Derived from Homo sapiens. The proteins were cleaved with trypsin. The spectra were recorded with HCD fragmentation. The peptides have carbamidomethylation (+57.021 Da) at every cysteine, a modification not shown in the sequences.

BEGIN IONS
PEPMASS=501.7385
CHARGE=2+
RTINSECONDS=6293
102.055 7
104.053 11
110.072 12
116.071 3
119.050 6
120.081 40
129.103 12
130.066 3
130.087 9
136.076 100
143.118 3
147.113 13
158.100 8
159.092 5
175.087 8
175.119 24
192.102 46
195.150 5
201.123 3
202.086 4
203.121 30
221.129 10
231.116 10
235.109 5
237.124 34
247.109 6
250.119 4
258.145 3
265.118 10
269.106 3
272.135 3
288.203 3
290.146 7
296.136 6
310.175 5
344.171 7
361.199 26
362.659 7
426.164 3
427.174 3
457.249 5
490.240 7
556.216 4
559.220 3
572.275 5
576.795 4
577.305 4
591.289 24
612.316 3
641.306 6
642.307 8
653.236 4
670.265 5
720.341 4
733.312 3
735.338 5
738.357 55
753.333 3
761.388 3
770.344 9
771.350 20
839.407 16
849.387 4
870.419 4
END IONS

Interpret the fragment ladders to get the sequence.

Precursor record: m/z 501.7385 | charge 2+ | neutral mass 1001.462 Da.

y ladder from the C-terminus, baseline water + proton = 19.018:
y1 175.119: +156.101 = R
y2 361.199: +186.080 = W
y3 490.240: +129.041 = E
y4 591.289: +101.049 = T
y5 738.357: +147.068 = F
y6 839.407: +101.050 = T
The whole peptide (MH+) lies 163.06 above the last y ion, matching Y

The peptide in the match is YTFTEWR, at 1001.461 Da by calculation.

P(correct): 99%
Annotation:
* 136.076 = Imm-Y
* 738.357 = y5
* 120.081 = Imm-F
* 237.124 = a2
* 361.199 = y2
* 591.289 = y4
* 175.119 = y1
* 839.407 = y6
* 265.118 = b2
* 344.171 = y2-NH3
* 102.055 = Imm-E
* 490.240 = y3
* 247.109 = b2-H2O
* 159.092 = Imm-W
* 720.341 = y5-H2O